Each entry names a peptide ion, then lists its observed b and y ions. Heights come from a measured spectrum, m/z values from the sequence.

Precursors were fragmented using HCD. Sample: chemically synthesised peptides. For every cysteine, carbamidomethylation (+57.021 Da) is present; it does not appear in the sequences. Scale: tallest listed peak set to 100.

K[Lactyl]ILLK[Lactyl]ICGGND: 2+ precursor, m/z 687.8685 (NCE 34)
134.045 : 2.6 = y_1
248.088 : 16.5 = y_2
305.109 : 2.4 = y_3
314.207 : 61.7 = b_2
362.131 : 8.4 = y_4
370.749 : 10.3 = b_5^2
427.292 : 100.0 = b_3
540.376 : 37.5 = b_4
740.492 : 39.7 = b_5
853.576 : 9.9 = b_6

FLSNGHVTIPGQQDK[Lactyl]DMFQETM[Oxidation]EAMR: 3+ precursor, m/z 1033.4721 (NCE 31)
175.119 : 37.1 = y_1
261.160 : 5.3 = b_2
306.159 : 12.2 = y_2
348.192 : 1.8 = b_3
377.197 : 24.5 = y_3
378.195 : 0.8 = b_7^2
442.186 : 0.9 = y_7^2
462.235 : 4.3 = b_4
485.261 : 1.7 = b_9^2
506.239 : 16.6 = y_4
519.256 : 2.2 = b_5
533.788 : 1.4 = b_10^2
579.750 : 1.8 = y_9^2
653.275 : 13.7 = y_5
656.315 : 11.9 = b_6
754.322 : 26.0 = y_6
755.383 : 29.6 = b_7
802.841 : 4.6 = y_12^2
847.928 : 5.8 = b_15^2
856.431 : 22.9 = b_8
860.355 : 0.8 = y_13^2
883.365 : 36.4 = y_7
969.515 : 100.0 = b_9
970.962 : 2.5 = b_17^2
1011.423 : 45.4 = y_8
1016.924 : 0.9 = y_16^2
1065.450 : 48.5 = y_17^2
1066.568 : 8.1 = b_10
1108.526 : 1.5 = b_19^2
1123.589 : 5.4 = b_11
1158.492 : 27.9 = y_9
1223.571 : 1.4 = b_21^2
1251.648 : 9.7 = b_12
1289.532 : 12.4 = y_10
1361.610 : 2.1 = b_23^2
1379.707 : 7.6 = b_13
1404.559 : 20.1 = y_11
1419.628 : 2.6 = y_24^2
1462.649 : 3.3 = b_25^2
1494.734 : 1.5 = b_14
1604.675 : 4.5 = y_12
1694.850 : 3.0 = b_15
1719.702 : 5.2 = y_13
1809.877 : 1.1 = b_16

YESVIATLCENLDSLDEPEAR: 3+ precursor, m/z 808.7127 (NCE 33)
175.119 : 32.2 = y_1
236.629 : 7.0 = y_4^2
246.156 : 28.7 = y_2
293.113 : 41.2 = b_2
380.145 : 21.6 = b_3
472.251 : 79.9 = y_4
479.214 : 10.7 = b_4
601.294 : 69.4 = y_5
716.321 : 100.0 = y_6
764.383 : 5.9 = b_7
829.405 : 26.9 = y_7
916.437 : 75.6 = y_8
1031.464 : 86.7 = y_9
1144.548 : 19.8 = y_10
1258.591 : 18.2 = y_11
1387.634 : 9.7 = y_12

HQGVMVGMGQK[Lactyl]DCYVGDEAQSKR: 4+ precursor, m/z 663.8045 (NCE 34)
175.119 : 24.3 = y_1
240.133 : 9.5 = y_6^3
259.656 : 5.3 = y_4^2
266.125 : 23.1 = b_2
295.174 : 9.7 = y_5^2
359.696 : 6.6 = y_6^2
390.246 : 18.7 = y_3
417.209 : 8.2 = y_7^2
422.215 : 7.2 = b_4
445.720 : 19.1 = y_8^2
495.254 : 10.2 = y_9^2
518.305 : 21.5 = y_4
588.262 : 7.6 = b_15^3
589.342 : 28.9 = y_5
718.384 : 26.4 = y_6
833.411 : 21.2 = y_7
890.433 : 100.0 = y_8
989.501 : 25.0 = y_9

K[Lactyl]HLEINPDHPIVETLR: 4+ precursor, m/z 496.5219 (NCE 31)
175.119 : 51.8 = y_1
195.129 : 5.9 = y_3^2
288.203 : 9.8 = y_2
290.658 : 1.9 = b_4^2
322.191 : 3.1 = y_8^3
338.182 : 43.5 = b_2
347.200 : 0.4 = b_5^2
389.251 : 21.8 = y_3
392.884 : 3.3 = y_10^3
404.222 : 31.3 = b_6^2
414.253 : 13.1 = y_7^2
430.898 : 5.9 = y_11^3
451.266 : 14.5 = b_3
452.748 : 2.5 = b_7^2
482.782 : 5.4 = y_8^2
510.261 : 2.3 = b_8^2
518.293 : 22.1 = y_4
532.279 : 2.6 = b_13^3
540.296 : 4.3 = y_9^2
578.791 : 2.3 = b_9^2
580.309 : 71.0 = b_4
588.822 : 40.0 = y_10^2
617.362 : 22.1 = y_5
645.844 : 12.7 = y_11^2
693.393 : 19.9 = b_5
730.446 : 9.5 = y_6
733.394 : 4.4 = b_12^2
807.436 : 100.0 = b_6
827.499 : 47.0 = y_7
964.557 : 4.9 = y_8
1079.584 : 2.8 = y_9

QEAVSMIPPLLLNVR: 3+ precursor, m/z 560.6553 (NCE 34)
175.119 : 12.3 = y_1
258.108 : 10.6 = b_2
274.187 : 2.9 = y_2
329.146 : 13.0 = b_3
388.230 : 9.3 = y_3
412.771 : 35.8 = y_7^2
428.214 : 4.8 = b_4
461.298 : 100.0 = y_8^2
501.314 : 19.7 = y_4
515.246 : 5.2 = b_5
614.398 : 36.0 = y_5
646.286 : 10.5 = b_6
727.482 : 24.3 = y_6
759.371 : 5.0 = b_7
824.535 : 95.9 = y_7
921.588 : 53.6 = y_8

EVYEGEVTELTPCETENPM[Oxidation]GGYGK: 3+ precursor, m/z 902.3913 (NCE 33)
147.113 : 13.2 = y_1
204.134 : 29.7 = y_2
229.118 : 32.0 = b_2
363.168 : 23.2 = y_7^2
367.198 : 9.9 = y_3
392.182 : 10.2 = b_3
424.219 : 17.8 = y_4
481.241 : 34.3 = y_5
578.246 : 9.2 = b_5
707.288 : 23.0 = b_6
725.329 : 100.0 = y_7
806.357 : 15.2 = b_7
839.372 : 42.2 = y_8
907.404 : 9.7 = b_8
968.414 : 20.8 = y_9
1036.447 : 9.5 = b_9
1069.462 : 27.3 = y_10
1149.531 : 6.7 = b_10
1198.505 : 17.7 = y_11

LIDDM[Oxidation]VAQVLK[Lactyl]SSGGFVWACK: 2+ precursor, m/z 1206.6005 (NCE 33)
147.113 : 89.4 = y_1
227.175 : 54.4 = b_2
457.229 : 60.3 = b_4
604.265 : 64.2 = b_5
774.370 : 74.2 = b_7
902.429 : 100.0 = b_8

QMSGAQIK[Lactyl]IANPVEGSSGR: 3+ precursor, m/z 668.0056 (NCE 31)
175.119 : 50.5 = y_1
232.140 : 10.7 = y_2
319.172 : 9.0 = y_3
346.172 : 1.1 = y_7^2
394.698 : 33.9 = y_8^2
463.226 : 49.0 = y_5
487.239 : 2.1 = y_10^2
515.273 : 1.2 = b_9^2
592.269 : 100.0 = y_6
656.340 : 12.3 = b_12^2
691.337 : 15.9 = y_7
700.381 : 1.3 = y_13^2
764.410 : 1.8 = y_14^2
770.395 : 1.5 = b_14^2
788.390 : 89.3 = y_8
842.422 : 1.7 = b_16^2
902.433 : 74.8 = y_9
914.449 : 1.0 = b_18^2
937.475 : 2.3 = y_18^2
973.470 : 28.0 = y_10
1086.554 : 8.9 = y_11
1100.577 : 3.8 = b_10
1214.620 : 1.0 = b_11
1399.754 : 1.8 = y_13

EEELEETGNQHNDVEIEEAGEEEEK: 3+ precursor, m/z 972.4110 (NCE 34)
147.113 : 37.4 = y_1
259.092 : 90.9 = b_2
276.155 : 39.9 = y_2
388.135 : 93.4 = b_3
405.198 : 27.5 = y_3
501.219 : 20.7 = b_4
534.241 : 19.8 = y_4
720.305 : 81.5 = y_6
791.342 : 100.0 = y_7
920.384 : 63.5 = y_8
1049.427 : 74.6 = y_9
1078.964 : 35.4 = y_19^2
1143.486 : 22.0 = y_20^2
1162.511 : 52.9 = y_10
1208.007 : 37.3 = y_21^2
1291.554 : 48.5 = y_11